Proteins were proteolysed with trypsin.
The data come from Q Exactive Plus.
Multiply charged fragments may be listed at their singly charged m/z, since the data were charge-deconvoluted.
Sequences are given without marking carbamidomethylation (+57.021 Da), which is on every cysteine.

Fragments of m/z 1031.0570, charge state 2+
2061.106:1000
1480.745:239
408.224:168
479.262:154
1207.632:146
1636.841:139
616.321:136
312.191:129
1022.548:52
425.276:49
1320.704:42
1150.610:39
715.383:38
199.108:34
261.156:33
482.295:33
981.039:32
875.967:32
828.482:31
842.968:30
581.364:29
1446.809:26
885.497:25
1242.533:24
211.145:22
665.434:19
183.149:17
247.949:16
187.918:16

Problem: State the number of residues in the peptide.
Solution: Length: 20 residues.

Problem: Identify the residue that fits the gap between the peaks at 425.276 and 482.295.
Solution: Difference 57.019, in line with glycine (G) (residue mass 57.021).

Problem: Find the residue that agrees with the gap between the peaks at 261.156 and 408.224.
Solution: The gap is 147.068, which matches phenylalanine (F), residue mass 147.068.

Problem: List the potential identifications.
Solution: TPILGVCLGHQGIVHAFGGK (confident, 98%)

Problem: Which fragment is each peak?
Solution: internal-PI-CO = 183.15 | b2 = 199.11 | internal-PI = 211.15 | y3 = 261.16 | b3 = 312.19 | y4 = 408.22 | b4 = 425.28 | y5 = 479.26 | b5 = 482.30 | b6 = 581.36 | y6 = 616.32 | y7 = 715.38 | y9 = 885.50 | precursor-NH3++ = 1022.55 | y11 = 1150.61 | y12 = 1207.63 | y13 = 1320.70 | y14 = 1480.75 | y16 = 1636.84 | precursor = 2061.11

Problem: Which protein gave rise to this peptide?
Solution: anthranilate synthase (trpG, A0A060HGM2), residues 82 to 101.

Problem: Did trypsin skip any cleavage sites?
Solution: Zero missed sites.

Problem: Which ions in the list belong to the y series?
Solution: y3, y4, y5, y6, y7, y9, y11, y12, y13, y14 and y16.

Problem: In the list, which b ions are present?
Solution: b2, b3, b4, b5 and b6.